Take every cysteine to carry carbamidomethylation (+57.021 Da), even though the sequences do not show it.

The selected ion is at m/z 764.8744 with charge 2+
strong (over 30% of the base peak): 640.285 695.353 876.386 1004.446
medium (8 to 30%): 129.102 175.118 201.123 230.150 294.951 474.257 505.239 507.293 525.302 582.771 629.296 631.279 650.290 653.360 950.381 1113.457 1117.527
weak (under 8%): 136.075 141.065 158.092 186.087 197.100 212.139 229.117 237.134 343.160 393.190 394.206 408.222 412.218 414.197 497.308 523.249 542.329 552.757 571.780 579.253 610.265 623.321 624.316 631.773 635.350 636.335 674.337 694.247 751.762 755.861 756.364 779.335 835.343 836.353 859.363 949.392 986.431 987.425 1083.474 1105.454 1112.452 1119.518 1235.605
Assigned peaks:
- 158.092: y1-NH3
- 175.118: y1
- 393.190: y3
- 579.253: y5
- 650.290: y6
- 756.364: prec-NH3²⁺
- 779.335: y7
- 859.363: y8-NH3
- 876.386: y8
- 986.431: y9-H2O
- 987.425: y9-NH3
- 1004.446: y9
- 1117.527: y10
Top candidate: (ac)-NVRLQPEAGESMR (0.90)
Calculated monoisotopic mass: 1527.7464 Da; Explained intensity: 33%; Cleavages seen: 8 of 12; Protein: Cyclin-dependent kinase 14 (CDK14, O94921); Organism: Homo sapiens; Observed mass: 1527.734 Da; Stretches of unproven order: N1-R3, G9-E10, S11-M12

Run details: Sample source (organism): Homo sapiens. The experiment used HCD for fragmentation.